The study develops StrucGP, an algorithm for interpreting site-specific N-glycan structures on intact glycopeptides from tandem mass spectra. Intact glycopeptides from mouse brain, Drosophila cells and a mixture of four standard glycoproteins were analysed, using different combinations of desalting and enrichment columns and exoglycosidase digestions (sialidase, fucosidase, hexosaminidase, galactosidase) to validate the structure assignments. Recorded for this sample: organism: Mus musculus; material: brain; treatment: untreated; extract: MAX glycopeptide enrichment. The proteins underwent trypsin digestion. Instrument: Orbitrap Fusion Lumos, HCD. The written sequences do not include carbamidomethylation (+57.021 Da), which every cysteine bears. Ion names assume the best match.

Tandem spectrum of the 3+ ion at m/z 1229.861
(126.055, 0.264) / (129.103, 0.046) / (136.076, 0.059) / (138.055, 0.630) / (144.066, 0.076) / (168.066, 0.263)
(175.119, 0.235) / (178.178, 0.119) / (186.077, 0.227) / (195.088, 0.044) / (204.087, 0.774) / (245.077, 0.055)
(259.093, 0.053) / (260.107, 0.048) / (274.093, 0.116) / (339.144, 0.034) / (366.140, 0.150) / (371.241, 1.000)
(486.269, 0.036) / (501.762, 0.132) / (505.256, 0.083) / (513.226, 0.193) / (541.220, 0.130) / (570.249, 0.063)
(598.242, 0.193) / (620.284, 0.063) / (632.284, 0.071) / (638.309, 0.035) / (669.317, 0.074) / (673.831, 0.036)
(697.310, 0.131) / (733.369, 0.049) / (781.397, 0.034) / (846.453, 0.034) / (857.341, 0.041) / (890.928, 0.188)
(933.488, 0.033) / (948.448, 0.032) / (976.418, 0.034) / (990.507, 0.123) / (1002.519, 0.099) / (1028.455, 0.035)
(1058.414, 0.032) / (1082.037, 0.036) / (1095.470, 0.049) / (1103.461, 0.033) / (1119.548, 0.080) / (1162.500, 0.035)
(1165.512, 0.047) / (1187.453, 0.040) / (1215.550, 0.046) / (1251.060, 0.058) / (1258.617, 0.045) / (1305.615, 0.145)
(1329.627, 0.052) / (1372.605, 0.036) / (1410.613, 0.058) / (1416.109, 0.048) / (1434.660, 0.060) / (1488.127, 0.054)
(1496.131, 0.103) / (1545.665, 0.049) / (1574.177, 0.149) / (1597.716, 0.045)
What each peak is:
y1 175.119
internal-GH 195.088
b2 260.107
internal-SGHG 339.144
y3 371.241
y4 486.269
y8^2+ 501.762
a5 513.226
b5 541.220
a6 570.249
b6 598.242
y11^2+ 638.309
a7 669.317
y12^2+ 673.831
b7 697.310
b8 857.341
y15^2+ 890.928
y16^2+ 948.448
y8 1002.519
y17^2+ 1028.455
b10 1058.414
b11 1187.453
y20^2+ 1215.550
y21^2+ 1251.060
y12-NH3 1329.627
y23^2+ 1372.605
y24^2+ 1416.109
y25^2+ 1496.131
y26^2+ 1545.665
y27^2+ 1574.177
Likeliest peptide: VCSGHGVCSNEATCICDFTWAGTDCSIRDPVR
Reliability: very high
Formula: C149H231N47O53S5; Stretches of unproven order: V1-C2, S3-H5, T13-I15, F18-W20, G22-D24, C25-R28, P30-V31